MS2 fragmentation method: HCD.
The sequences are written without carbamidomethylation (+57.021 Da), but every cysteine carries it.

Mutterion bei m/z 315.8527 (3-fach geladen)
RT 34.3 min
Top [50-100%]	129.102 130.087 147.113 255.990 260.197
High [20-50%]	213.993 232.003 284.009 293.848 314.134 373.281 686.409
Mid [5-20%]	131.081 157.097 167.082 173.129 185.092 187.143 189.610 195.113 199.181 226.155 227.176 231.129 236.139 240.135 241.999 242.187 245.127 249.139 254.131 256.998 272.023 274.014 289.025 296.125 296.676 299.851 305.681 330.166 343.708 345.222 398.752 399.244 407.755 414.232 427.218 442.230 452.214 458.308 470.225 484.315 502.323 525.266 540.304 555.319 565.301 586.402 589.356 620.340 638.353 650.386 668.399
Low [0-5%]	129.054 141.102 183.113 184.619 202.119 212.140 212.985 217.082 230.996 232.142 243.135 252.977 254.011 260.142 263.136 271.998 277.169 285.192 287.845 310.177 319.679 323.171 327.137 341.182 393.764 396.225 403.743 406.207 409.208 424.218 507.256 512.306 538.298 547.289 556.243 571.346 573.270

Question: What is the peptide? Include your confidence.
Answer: {"MKPSELLK": 0.99}

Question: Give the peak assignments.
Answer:
m/z 147.113: y(1)
m/z 260.197: y(2)
m/z 373.281: y(3)
m/z 187.143: y(3)^2
m/z 502.323: y(4)
m/z 589.356: y(5)
m/z 686.409: y(6)
m/z 343.708: y(6)^2
m/z 407.755: y(7)^2
m/z 260.142: b(2)
m/z 573.270: b(5)
m/z 129.102: y(1)-H2O
m/z 130.087: y(1)-NH3
m/z 242.187: y(2)-H2O
m/z 484.315: y(4)-H2O
m/z 571.346: y(5)-H2O
m/z 668.399: y(6)-H2O
m/z 398.752: y(7)-H2O^2
m/z 399.244: y(7)-NH3^2
m/z 556.243: b(5)-NH3
m/z 310.177: precursor-NH3^3
m/z 296.125: int PSE-H2O
m/z 314.134: int PSE
m/z 330.166: int SEL
m/z 427.218: int PSEL
m/z 442.230: int KPSE
m/z 540.304: int PSELL

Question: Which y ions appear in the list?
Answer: y1, y2, y3, y4, y5, y6 and y7.

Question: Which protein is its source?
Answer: Stromal cell-derived factor 2 (SDF2, Q99470), residues 196 to 203.